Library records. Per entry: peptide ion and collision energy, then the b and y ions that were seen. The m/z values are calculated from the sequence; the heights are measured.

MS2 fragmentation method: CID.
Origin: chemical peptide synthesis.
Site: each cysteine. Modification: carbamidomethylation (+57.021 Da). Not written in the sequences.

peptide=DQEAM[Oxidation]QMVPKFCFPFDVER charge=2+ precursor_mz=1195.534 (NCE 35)
403.230   8% [y3]
719.266   2% [b6]
721.350   2% [y11 2+]
762.378   10% [y6]
850.307   5% [b7]
900.434   1% [y14 2+]
909.446   6% [y7]
949.375   10% [b8]
973.952   1% [y15 2+]
1009.470   8% [y16 2+]
1069.477   10% [y8]
1073.992   4% [y17 2+]
1138.021   15% [y18 2+]
1216.546   12% [y9]
1321.592   2% [b11]
1344.641   3% [y10]
1441.693   100% [y11]
1481.622   1% [b12]
1540.762   12% [y12]
1628.691   2% [b13]
1671.802   5% [y13]
1799.861   2% [y14]
1987.839   5% [b16]

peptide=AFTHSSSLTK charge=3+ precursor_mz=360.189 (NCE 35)
219.113   13% [b2]
229.113   1% [b4 2+]
248.160   1% [y2]
311.674   1% [y6 2+]
380.203   3% [y7 2+]
430.727   100% [y8 2+]
448.277   3% [y4]
504.261   46% [y9 2+]
622.341   5% [y6]

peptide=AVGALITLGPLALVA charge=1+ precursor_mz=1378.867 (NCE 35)
525.340   1% [b6]
583.381   4% [y6]
626.387   2% [b7]
640.403   8% [y7]
739.471   7% [b8]
753.487   2% [y8]
796.493   4% [b9]
854.535   7% [y9]
893.545   3% [b10]
1006.630   4% [b11]
1077.667   32% [b12]
1190.751   37% [b13]
1208.761   2% [y13]
1289.819   100% [b14]
1307.830   6% [y14]

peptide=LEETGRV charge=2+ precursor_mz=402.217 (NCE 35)
243.134   56% [b2]
331.209   7% [y3]
343.677   5% [b6 2+]
345.674   2% [y6 2+]
372.177   9% [b3]
432.257   15% [y4]
473.224   3% [b4]
561.299   100% [y5]
686.347   2% [b6]
690.342   6% [y6]

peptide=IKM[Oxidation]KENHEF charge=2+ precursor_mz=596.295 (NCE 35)
242.186   13% [b2]
295.129   4% [y2]
389.222   12% [b3]
432.188   6% [y3]
449.234   8% [b7 2+]
475.705   10% [y7 2+]
513.755   100% [b8 2+]
517.317   8% [b4]
539.753   25% [y8 2+]
546.231   12% [y4]
646.359   4% [b5]
675.273   10% [y5]
760.402   6% [b6]
803.368   19% [y6]
897.461   21% [b7]
950.404   40% [y7]

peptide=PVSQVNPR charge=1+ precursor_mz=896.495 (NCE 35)
272.172   26% [y2]
284.160   8% [b3]
386.215   10% [y3]
412.219   61% [b4]
485.283   21% [y4]
511.287   80% [b5]
613.342   19% [y5]
625.330   100% [b6]
700.374   21% [y6]
722.383   25% [b7]
799.442   17% [y7]

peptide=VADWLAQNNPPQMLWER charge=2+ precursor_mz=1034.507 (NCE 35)
304.162   2% [y2]
472.219   1% [b4]
490.241   15% [y3]
585.303   5% [b5]
603.325   8% [y4]
656.340   5% [b6]
734.365   8% [y5]
784.399   6% [b7]
798.901   1% [y13 2+]
891.941   4% [y14 2+]
898.442   6% [b8]
949.454   3% [y15 2+]
959.477   10% [y7]
984.973   3% [y16 2+]
1012.485   39% [b9]
1056.530   100% [y8]
1109.537   3% [b10]
1170.572   19% [y9]
1284.615   14% [y10]
1334.649   3% [b12]
1412.674   12% [y11]
1465.689   6% [b13]
1483.711   15% [y12]
1578.773   13% [b14]
1596.795   2% [y13]
1764.853   7% [b15]
1893.895   4% [b16]

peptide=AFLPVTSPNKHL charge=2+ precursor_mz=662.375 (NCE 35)
219.113   5% [b2]
269.161   3% [y2]
332.197   6% [b3]
398.719   2% [y7 2+]
429.250   2% [b4]
448.253   2% [y8 2+]
496.780   100% [y9 2+]
528.318   3% [b5]
553.322   31% [y10 2+]
596.827   28% [b11 2+]
608.352   9% [y5]
626.856   3% [y11 2+]
629.366   7% [b6]
695.383   7% [y6]
716.398   2% [b7]
796.431   14% [y7]
895.500   4% [y8]
992.552   46% [y9]
1055.588   2% [b10]
1105.636   2% [y10]

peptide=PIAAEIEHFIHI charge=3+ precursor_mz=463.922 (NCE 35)
211.144   10% [b2]
269.161   5% [y2]
282.181   3% [b3]
333.690   9% [y5 2+]
382.245   2% [y3]
398.211   3% [y6 2+]
431.227   7% [b8 2+]
454.753   10% [y7 2+]
482.261   5% [b5]
504.761   9% [b9 2+]
519.274   5% [y8 2+]
529.313   6% [y4]
554.793   11% [y9 2+]
561.303   3% [b10 2+]
590.311   100% [y10 2+]
595.345   8% [b6]
629.833   24% [b11 2+]
646.854   18% [y11 2+]
666.372   6% [y5]
724.388   2% [b7]
795.415   4% [y6]
908.499   2% [y7]
1008.515   2% [b9]
1121.599   3% [b10]

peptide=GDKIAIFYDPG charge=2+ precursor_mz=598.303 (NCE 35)
173.092   29% [y2]
288.119   65% [y3]
301.151   5% [b3]
414.235   20% [b4]
451.182   14% [y4]
454.747   1% [b8 2+]
485.272   46% [b5]
512.261   7% [b9 2+]
560.787   31% [b10 2+]
569.793   2% [y10 2+]
711.335   22% [y6]
745.424   38% [b7]
782.372   7% [y7]
895.456   6% [y8]
908.488   54% [b8]
1023.551   100% [y9]